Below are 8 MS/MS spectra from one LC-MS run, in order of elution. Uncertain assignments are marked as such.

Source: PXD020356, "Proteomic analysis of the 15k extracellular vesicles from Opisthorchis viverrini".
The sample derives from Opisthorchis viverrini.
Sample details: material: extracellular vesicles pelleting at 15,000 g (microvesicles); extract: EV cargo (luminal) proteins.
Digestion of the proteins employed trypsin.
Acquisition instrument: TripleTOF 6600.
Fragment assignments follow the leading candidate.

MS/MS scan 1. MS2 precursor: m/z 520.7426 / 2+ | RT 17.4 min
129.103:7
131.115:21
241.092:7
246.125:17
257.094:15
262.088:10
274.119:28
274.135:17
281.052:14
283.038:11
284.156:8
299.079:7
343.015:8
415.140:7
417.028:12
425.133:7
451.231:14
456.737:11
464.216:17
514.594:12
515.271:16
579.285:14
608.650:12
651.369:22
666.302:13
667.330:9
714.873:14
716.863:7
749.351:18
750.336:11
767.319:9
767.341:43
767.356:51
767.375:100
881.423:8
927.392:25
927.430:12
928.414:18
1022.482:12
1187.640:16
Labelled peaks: {"y3+ +FER": 451.231, "y4+ +Q": 579.285, "y6+ +TS": 767.375, "y7+ +C[Carbamidomethyl]": 927.392, "b2+ +LC[Carbamidomethyl]": 274.119, "y6-H2O+": 749.351, "y6-NH3+": 750.336, "a2+": 246.125}
Leading candidate: LC[Carbamidomethyl]TSQFER 95%
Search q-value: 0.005 | Precursor neutral mass: 1039.471 Da | Residues the ladder does not order: T3-S4, F6-R8

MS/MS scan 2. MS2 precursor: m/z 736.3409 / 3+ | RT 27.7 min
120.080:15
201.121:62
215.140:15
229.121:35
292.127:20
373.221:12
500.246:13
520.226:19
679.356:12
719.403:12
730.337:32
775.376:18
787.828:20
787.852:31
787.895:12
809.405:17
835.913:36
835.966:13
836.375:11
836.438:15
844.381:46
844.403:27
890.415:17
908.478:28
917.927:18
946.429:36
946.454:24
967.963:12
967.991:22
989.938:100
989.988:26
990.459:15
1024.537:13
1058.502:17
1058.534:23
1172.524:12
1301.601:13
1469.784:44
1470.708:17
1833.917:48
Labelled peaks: {"y7+": 890.415, "y9+ +PA": 1058.502, "y11+ +EN": 1301.601, "y13++ +GT": 730.337, "y14++ +D": 787.852, "y15++ +I": 844.381, "y16++ +F": 917.927, "y17++ +G": 946.429, "y18++ +S": 989.938, "b2+ +DL": 229.121, "a2+": 201.121, "internal-SGF": 292.127, "internal-DDRI": 500.246, "F immonium": 120.080}
Leading candidate: DLSGFIDGTENPADEDDRIK 90%
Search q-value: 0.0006 | Precursor neutral mass: 2206.001 Da | Residues the ladder does not order: D1-L2, G8-T9, E10-N11, P12-A13, D14-K20

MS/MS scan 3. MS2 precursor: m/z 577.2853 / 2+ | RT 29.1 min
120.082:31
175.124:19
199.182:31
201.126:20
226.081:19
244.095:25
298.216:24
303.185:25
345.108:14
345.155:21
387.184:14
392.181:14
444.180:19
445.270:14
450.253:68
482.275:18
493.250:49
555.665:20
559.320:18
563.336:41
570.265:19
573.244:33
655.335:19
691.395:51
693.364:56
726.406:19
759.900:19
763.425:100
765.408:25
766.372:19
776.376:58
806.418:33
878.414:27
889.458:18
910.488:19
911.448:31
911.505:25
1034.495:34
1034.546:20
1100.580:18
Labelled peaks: {"y3+ +FQR": 450.253, "y4+ +I": 563.336, "y7+ +FAE": 910.488, "b2+ +EN": 244.095, "b2-H2O+": 226.081, "b4-H2O+": 444.180, "F immonium": 120.082}
Leading candidate: ENFAEIFQR 90%
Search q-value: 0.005 | Precursor neutral mass: 1152.556 Da | Residues the ladder does not order: E1-N2, F3-E5, F7-R9

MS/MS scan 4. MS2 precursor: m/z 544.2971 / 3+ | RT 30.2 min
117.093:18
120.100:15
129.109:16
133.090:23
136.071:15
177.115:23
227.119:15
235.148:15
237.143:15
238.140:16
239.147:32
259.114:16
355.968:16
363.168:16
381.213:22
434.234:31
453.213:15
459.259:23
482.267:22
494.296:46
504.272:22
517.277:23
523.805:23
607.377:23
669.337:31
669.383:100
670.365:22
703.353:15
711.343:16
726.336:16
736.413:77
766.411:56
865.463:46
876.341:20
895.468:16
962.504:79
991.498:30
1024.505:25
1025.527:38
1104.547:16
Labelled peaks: {"y3+ +SFK": 381.213, "y4+ +L": 494.296, "y5+ +I": 607.377, "y6+ +E": 736.413, "y7+ +E": 865.463, "y8+ +P": 962.504, "b6+": 669.383, "b7+ +P": 766.411, "b8+ +E": 895.468, "b9+ +E": 1024.505}
Leading candidate: LVHVGYPEEILSFK 90%
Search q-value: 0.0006 | Precursor neutral mass: 1629.869 Da | Residues the ladder does not order: L1-Y6, S12-K14

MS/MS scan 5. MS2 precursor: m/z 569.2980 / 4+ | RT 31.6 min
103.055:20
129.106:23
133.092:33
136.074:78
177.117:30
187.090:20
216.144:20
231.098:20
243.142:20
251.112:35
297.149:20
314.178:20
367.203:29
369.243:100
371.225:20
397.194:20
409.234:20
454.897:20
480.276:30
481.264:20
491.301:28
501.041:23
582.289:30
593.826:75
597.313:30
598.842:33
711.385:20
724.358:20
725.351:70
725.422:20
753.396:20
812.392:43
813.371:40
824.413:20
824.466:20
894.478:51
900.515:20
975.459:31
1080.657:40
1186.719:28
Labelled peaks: {"y5+": 582.289, "y7+ +TE": 812.392, "y8+ +Y": 975.459, "b11++": 593.826, "Y immonium": 136.074}
Leading candidate: IPGLVNHNLEVLYTEYSANK 60%
Precursor neutral mass: 2273.163 Da

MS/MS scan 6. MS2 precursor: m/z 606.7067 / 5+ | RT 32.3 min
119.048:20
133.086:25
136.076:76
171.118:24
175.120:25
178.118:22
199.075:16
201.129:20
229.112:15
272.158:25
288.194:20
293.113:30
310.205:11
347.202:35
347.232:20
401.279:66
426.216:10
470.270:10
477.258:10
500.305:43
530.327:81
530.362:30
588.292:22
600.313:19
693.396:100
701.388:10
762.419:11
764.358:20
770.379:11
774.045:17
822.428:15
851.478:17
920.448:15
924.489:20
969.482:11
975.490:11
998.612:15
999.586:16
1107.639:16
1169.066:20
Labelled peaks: {"y1+ +R": 175.120, "y3+ +II": 401.279, "y4+ +E": 530.327, "y5+ +Y": 693.396, "y5++": 347.202, "y7+ +SA": 851.478, "b3+ +IGT": 272.158, "b21++": 1169.066, "internal-YE": 293.113, "Y immonium": 136.076}
Leading candidate: IGTPDDPEKFEDIHKEVVESAYEIIR 60%
Precursor neutral mass: 3028.497 Da

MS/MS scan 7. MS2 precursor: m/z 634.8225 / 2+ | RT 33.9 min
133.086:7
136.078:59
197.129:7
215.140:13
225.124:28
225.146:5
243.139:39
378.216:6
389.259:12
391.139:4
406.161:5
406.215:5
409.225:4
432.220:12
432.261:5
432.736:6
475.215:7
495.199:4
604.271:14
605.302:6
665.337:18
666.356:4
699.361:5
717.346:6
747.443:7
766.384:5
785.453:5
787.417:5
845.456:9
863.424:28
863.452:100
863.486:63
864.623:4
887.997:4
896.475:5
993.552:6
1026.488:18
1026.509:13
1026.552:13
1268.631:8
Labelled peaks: {"y5+": 665.337, "y6+ +T": 766.384, "y7+ +P": 863.452, "y7++": 432.220, "y8+ +Y": 1026.509, "b2+ +[Acetyl]-SL": 243.139, "y7-H2O+": 845.456, "b2-H2O+": 225.124, "a2+": 215.140, "p+": 1268.631, "internal-FEE": 406.161, "internal-PTFE": 475.215, "internal-PTFEEL": 717.346, "Y immonium": 136.078}
Leading candidate: [Acetyl]-SLYPTFEELK 90%
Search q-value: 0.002 | Precursor neutral mass: 1267.630 Da | Residues the ladder does not order: S1-L2, F6-K10

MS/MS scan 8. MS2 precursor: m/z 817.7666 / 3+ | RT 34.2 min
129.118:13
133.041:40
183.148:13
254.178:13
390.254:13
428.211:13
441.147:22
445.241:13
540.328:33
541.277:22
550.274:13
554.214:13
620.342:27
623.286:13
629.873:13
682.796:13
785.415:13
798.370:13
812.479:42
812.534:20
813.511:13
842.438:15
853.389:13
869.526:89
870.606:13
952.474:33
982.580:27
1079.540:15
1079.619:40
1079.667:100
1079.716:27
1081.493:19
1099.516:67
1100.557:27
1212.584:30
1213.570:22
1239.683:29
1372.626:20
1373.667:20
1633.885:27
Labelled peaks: {"y8+": 869.526, "y10+ +PI": 1079.667, "y10++": 540.328, "y11+ +C[Carbamidomethyl]": 1239.683, "y11++": 620.342, "b7+": 785.415, "b8+ +G": 842.438, "b11+ +GAE": 1099.516, "b13+ +IC[Carbamidomethyl]": 1372.626, "b10-H2O+": 952.474, "C(cam) immonium": 133.041}
Leading candidate: LTVENEVGGAEIC[Carbamidomethyl]PIGPSNLLLR 90%
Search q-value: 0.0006 | Precursor neutral mass: 2450.278 Da | Residues the ladder does not order: L1-V7, G9-E11, P14-I15, G16-R23